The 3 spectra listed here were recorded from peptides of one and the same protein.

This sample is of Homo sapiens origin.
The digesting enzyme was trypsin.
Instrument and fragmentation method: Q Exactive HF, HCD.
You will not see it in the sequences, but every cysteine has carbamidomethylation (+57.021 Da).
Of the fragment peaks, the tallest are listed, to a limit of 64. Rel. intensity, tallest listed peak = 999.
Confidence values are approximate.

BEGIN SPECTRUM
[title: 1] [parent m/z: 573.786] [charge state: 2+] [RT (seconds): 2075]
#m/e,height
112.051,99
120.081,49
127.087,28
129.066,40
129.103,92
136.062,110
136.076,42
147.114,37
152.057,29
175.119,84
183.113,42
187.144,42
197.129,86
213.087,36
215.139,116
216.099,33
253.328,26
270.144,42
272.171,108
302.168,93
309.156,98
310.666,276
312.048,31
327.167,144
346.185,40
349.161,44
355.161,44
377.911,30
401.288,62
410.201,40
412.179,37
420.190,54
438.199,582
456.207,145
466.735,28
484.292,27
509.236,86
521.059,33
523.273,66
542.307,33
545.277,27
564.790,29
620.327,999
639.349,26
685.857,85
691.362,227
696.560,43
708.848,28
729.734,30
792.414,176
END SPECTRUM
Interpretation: [Gln->pyro-Glu]-QGSVTAPGGHPR (prob. 98%)
Assigned peaks:
mz,ion
175.119,y1
272.171,y2
523.273,y5
620.327,y6
310.666,y6²⁺
691.362,y7
346.185,y7²⁺
792.414,y8
355.161,b4
456.207,b5
438.199,b10²⁺
509.236,b6-H2O
327.167,a4
270.144,internal TAP
349.161,internal PGGH

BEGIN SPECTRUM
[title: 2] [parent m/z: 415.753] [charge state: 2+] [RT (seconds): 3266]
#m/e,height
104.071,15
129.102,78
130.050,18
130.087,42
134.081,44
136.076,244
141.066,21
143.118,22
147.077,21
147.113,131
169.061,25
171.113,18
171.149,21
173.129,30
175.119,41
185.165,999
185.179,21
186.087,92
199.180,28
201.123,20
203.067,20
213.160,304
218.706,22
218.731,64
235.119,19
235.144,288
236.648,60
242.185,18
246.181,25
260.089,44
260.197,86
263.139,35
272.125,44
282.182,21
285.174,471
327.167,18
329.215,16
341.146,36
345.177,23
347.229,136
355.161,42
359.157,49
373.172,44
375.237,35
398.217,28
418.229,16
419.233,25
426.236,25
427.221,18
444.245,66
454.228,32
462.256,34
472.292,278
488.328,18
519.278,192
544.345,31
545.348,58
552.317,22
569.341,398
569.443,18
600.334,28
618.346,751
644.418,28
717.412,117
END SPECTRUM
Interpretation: LVVGDSLK (prob. 99%)
Assigned peaks:
mz,ion
147.113,y1
260.197,y2
347.229,y3
462.256,y4
519.278,y5
618.346,y6
717.412,y7
213.160,b2
129.102,y1-H2O
130.087,y1-NH3
242.185,y2-H2O
329.215,y3-H2O
444.245,y4-H2O
600.334,y6-H2O
185.165,a2
173.129,internal SL-CO
201.123,internal SL
203.067,internal DS
260.089,internal GDS
272.125,internal VGD
359.157,internal VGDS
373.172,internal GDSL

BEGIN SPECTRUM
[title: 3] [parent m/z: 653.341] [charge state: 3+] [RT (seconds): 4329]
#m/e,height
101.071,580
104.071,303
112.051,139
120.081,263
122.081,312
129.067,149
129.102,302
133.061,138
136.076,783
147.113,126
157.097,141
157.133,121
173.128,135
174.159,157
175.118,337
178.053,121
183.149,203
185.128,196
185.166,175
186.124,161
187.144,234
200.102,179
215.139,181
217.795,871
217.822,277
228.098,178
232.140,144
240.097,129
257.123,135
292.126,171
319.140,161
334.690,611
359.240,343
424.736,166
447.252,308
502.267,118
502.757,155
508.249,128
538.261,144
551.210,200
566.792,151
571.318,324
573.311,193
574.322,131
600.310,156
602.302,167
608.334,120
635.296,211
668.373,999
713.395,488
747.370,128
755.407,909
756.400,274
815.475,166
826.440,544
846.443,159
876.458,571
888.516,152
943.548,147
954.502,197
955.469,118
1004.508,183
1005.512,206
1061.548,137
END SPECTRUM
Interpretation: TQRVDLYQQASPPDALR (prob. 99%)
Assigned peaks:
mz,ion
175.118,y1
359.240,y3
571.318,y5
668.373,y6
334.690,y6²⁺
755.407,y7
826.440,y8
954.502,y9
600.310,b5
713.395,b6
876.458,b7
1004.508,b8
502.757,b8²⁺
566.792,b9²⁺
602.302,b10²⁺
157.133,internal AL-CO
185.128,internal AL
200.102,internal QA
257.123,internal QQ
292.126,internal YQ
101.071,Imm-Q
136.076,Imm-Y
1005.512,b8 M+1

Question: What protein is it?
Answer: Protein PRRC2A (PRRC2A, P48634).